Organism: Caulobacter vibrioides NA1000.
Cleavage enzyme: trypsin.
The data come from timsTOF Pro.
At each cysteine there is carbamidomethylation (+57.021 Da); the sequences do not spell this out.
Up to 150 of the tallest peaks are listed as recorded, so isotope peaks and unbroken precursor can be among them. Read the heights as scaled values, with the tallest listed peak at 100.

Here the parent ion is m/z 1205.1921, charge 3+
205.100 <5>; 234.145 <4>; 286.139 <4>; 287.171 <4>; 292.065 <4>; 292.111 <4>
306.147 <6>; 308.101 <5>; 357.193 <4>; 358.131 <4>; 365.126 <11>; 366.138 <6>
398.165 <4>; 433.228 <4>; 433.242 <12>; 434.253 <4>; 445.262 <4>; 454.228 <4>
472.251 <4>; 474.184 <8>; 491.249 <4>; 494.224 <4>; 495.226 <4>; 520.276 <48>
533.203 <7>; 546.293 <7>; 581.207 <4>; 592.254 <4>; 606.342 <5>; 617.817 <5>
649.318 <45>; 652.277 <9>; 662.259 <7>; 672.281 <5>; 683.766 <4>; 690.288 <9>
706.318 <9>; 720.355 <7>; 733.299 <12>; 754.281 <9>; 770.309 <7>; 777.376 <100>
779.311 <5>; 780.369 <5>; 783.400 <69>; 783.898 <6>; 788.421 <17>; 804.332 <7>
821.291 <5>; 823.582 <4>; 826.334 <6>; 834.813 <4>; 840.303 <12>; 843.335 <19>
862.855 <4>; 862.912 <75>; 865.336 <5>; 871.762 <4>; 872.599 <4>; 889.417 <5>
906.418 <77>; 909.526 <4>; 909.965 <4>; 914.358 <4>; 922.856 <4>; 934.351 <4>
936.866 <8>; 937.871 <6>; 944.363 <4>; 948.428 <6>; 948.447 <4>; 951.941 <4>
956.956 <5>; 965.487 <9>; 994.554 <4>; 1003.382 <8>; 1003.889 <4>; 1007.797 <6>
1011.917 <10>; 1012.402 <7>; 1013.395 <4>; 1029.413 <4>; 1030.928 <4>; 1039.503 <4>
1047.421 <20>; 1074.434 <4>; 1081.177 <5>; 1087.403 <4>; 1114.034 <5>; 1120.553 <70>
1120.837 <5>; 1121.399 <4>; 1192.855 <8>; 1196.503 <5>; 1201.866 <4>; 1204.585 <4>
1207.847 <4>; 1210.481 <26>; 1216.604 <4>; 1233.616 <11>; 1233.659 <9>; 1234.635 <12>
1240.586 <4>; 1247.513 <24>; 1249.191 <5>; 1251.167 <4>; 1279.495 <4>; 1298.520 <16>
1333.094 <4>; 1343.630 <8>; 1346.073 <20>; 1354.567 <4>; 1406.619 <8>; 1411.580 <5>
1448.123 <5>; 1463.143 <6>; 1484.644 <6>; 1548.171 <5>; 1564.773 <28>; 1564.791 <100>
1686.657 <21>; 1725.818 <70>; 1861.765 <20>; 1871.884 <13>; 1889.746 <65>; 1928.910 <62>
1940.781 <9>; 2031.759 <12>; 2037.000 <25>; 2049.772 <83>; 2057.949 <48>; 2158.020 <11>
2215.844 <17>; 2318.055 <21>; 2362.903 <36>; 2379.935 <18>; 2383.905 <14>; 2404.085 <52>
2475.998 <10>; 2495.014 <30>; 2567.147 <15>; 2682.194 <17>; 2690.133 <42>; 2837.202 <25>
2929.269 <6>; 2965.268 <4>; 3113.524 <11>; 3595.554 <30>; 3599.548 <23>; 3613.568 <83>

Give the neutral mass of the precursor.
Mass (neutral) 3612.554 Da, computed as (m/z − 1.00728) × 3.

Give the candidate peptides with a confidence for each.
{"INQSSCNQDYSCVEGFCPSFITLEGAESAQSK": 0.99}

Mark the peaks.
ion	m/z
y2+	234.145
internal VEG	286.139
internal GFC	365.126
y4+	433.242
y5+	520.276
internal PSFIT	546.293
y6+	649.318
b6-H2O+	672.281
b6+	690.288
y7+	720.355
y8+	777.376
b7+	804.332
y16++	862.912
y9+	906.418
b9-H2O+	1029.413
b9+	1047.421
y11+	1120.553
b10+	1210.481
y12-NH3+	1216.604
b11-H2O+	1279.495
y24-NH3++	1333.094
y15+	1564.791
y17+	1871.884
b16+	1889.746
y18+	1928.910
b17-H2O+	2031.759
b17+	2049.772
y19+	2057.949
b19-H2O+	2215.844
b20-H2O+	2362.903
y22+	2404.085
b21-H2O+	2475.998
y23+	2567.147
y24+	2682.194
b23-H2O+	2690.133
b24+	2837.202
b26+	2965.268
precursor+	3613.568

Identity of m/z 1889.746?
Ion: b16+. m/z: 1889.746. Corresponds to the first 16 residues (INQSSCNQDYSCVEGF), charge 1+.

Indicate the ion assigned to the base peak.
The ion observed at m/z 777.376 is y8+. It represents the last 8 residues (GAESAQSK), charge 1+.

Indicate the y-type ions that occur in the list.
y2, y4, y5, y6, y7, y8, y9, y11, y15, y16, y17, y18, y19, y22, y23 and y24.

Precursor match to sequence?
Against the calculated m/z of 1205.1887, the error is +2.8 ppm.